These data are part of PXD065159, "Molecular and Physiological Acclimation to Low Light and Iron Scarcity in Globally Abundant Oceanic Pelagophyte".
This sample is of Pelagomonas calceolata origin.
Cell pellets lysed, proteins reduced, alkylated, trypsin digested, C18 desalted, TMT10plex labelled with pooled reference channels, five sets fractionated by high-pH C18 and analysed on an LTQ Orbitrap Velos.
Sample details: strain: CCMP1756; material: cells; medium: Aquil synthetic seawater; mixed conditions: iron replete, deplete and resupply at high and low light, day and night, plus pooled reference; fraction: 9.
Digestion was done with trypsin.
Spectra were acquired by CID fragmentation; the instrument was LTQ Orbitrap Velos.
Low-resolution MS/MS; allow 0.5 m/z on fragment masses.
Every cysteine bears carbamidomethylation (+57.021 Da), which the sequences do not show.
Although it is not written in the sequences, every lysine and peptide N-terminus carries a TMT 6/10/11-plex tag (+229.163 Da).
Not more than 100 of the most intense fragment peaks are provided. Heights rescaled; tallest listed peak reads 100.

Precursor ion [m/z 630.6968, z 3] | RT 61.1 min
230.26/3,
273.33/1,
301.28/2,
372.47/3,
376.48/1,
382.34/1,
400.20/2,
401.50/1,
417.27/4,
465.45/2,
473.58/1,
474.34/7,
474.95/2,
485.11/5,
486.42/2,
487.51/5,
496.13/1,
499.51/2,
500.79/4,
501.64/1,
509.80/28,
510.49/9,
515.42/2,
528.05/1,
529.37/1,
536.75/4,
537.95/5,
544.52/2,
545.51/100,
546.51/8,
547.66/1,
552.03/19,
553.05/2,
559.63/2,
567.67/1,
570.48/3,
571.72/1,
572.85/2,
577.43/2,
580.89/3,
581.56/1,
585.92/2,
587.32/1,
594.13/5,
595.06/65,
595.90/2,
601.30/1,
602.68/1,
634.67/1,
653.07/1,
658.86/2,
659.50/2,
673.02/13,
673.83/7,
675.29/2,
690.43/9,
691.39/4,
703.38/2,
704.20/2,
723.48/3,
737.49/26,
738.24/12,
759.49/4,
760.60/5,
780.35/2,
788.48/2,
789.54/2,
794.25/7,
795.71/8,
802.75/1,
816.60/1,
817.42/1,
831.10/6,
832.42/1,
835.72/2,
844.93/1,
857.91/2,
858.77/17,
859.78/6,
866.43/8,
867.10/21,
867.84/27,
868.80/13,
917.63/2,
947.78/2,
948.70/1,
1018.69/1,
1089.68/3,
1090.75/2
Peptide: AALMKELEEIER
Match confidence: 99%
Next best: none
Elemental formula: C77[13C]8H146N18[15N]2O25S; Precursor error: -0.6 ppm; Explained intensity: 19%; Cleavages seen: 8 of 11; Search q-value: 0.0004; Species: Pelagomonas calceolata
What each peak is:
301.28 b1+
400.20 y3-NH3+
417.27 y3+
487.51 b5++
552.03 b6++
673.02 b8++
703.38 y9++
737.49 b9++
788.48 y6+
794.25 b10++
795.71 y11++
858.77 b11++